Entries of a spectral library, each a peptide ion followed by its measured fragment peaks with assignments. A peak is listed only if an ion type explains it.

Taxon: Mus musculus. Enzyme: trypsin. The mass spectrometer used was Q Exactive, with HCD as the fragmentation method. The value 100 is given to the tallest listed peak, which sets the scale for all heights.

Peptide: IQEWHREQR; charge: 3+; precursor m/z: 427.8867
(101.071 | 1.6) "Imm-Q", (110.072 | 1.7) "Imm-H", (112.087 | 1.8) "Imm-R-NH3", (159.092 | 2.7) "Imm-W", (175.120 | 7.1) "y1",
(208.098 | 2.1) "y3-NH3²⁺", (225.123 | 5.6) "b2-NH3", (242.151 | 7.1) "b2", (258.110 | 1.5) "int QE", (294.664 | 1.8) "y4²⁺",
(303.178 | 18.4) "y2", (354.682 | 3.8) "y5-NH3²⁺", (363.194 | 6.3) "y5²⁺", (432.220 | 2.9) "y3", (447.723 | 1.8) "y6-NH3²⁺",
(456.234 | 24.6) "y6²⁺", (511.750 | 7.7) "y7-H2O²⁺", (520.756 | 71.2) "y7²⁺", (571.296 | 2.9) "y4-NH3", (575.779 | 11.6) "y8-H2O²⁺",
(576.273 | 41.5) "y8-NH3²⁺", (584.785 | 100.0) "y8²⁺", (708.353 | 2.2) "y5-NH3"
Conf.: 0.99

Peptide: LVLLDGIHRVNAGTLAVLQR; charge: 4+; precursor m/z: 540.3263
(175.119 | 26.6) "y1", (185.165 | 100.0) "a2", (199.181 | 27.7) "int LL-CO", (213.159 | 36.6) "b2", (227.177 | 7.3) "int LL",
(303.179 | 24.4) "y2", (326.244 | 7.7) "b3", (399.226 | 13.0) "int LLDG", (416.263 | 67.8) "y3", (515.330 | 44.7) "y4",
(586.368 | 69.8) "y5", (611.685 | 13.0) "y17³⁺", (649.383 | 30.4) "y12²⁺", (679.898 | 7.1) "b13²⁺", (682.399 | 5.6) "y19³⁺",
(699.452 | 14.6) "y6", (708.916 | 5.7) "y13-H2O²⁺", (717.919 | 34.2) "y13²⁺", (721.416 | 42.4) "b14-H2O²⁺", (730.423 | 24.7) "b14²⁺",
(786.964 | 15.3) "b15²⁺", (802.969 | 35.4) "y15²⁺", (822.481 | 18.8) "b16²⁺", (851.477 | 6.7) "y16-H2O²⁺", (851.974 | 13.2) "y16-NH3²⁺",
(857.513 | 5.4) "y8", (860.485 | 66.4) "y16²⁺", (917.029 | 13.0) "y17²⁺"
Conf.: 0.99

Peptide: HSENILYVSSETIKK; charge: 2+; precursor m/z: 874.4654
(129.103 | 42.6) "y1-H2O", (130.087 | 6.7) "y1-NH3", (147.113 | 10.8) "y1", (197.104 | 5.0) "a2", (207.087 | 3.0) "b2-H2O",
(225.099 | 59.3) "b2", (242.187 | 5.6) "int IK", (257.198 | 6.2) "y2-H2O", (275.208 | 29.4) "y2", (336.131 | 6.2) "b3-H2O",
(354.142 | 15.5) "b3", (388.293 | 6.5) "y3", (405.163 | 3.4) "int SSET", (429.213 | 2.1) "b7²⁺", (444.209 | 4.3) "int SENI",
(468.185 | 19.3) "b4", (478.747 | 2.2) "b8²⁺", (489.341 | 10.3) "y4", (522.266 | 2.9) "b9²⁺", (553.273 | 16.9) "a5",
(563.260 | 5.8) "b5-H2O", (564.245 | 4.4) "b5-NH3", (581.269 | 47.2) "b5", (666.361 | 5.6) "a6", (671.815 | 3.4) "b12-H2O²⁺",
(672.320 | 3.8) "b12-H2O²⁺ iso1", (676.349 | 4.6) "b6-H2O", (677.330 | 4.9) "b6-NH3", (694.354 | 36.0) "b6", (705.418 | 8.2) "y6",
(792.446 | 26.9) "y7", (801.412 | 3.9) "b14²⁺", (805.938 | 12.7) "y14²⁺", (829.419 | 3.6) "a7", (857.423 | 26.2) "b7",
(865.461 | 100.0) "prec-H2O²⁺", (891.515 | 27.2) "y8", (956.484 | 23.6) "b8", (1043.526 | 4.8) "b9", (1054.580 | 44.6) "y9",
(1167.664 | 52.4) "y10", (1241.593 | 4.0) "b11-H2O", (1259.596 | 5.9) "b11", (1280.748 | 9.6) "y11", (1342.637 | 11.5) "b12-H2O",
(1360.643 | 10.8) "b12", (1394.798 | 14.9) "y12", (1455.714 | 13.9) "b13-H2O", (1473.728 | 14.9) "b13", (1523.836 | 32.7) "y13",
(1592.863 | 3.4) "y14-H2O", (1601.828 | 4.3) "b14", (1610.871 | 23.8) "y14"
Conf.: 0.99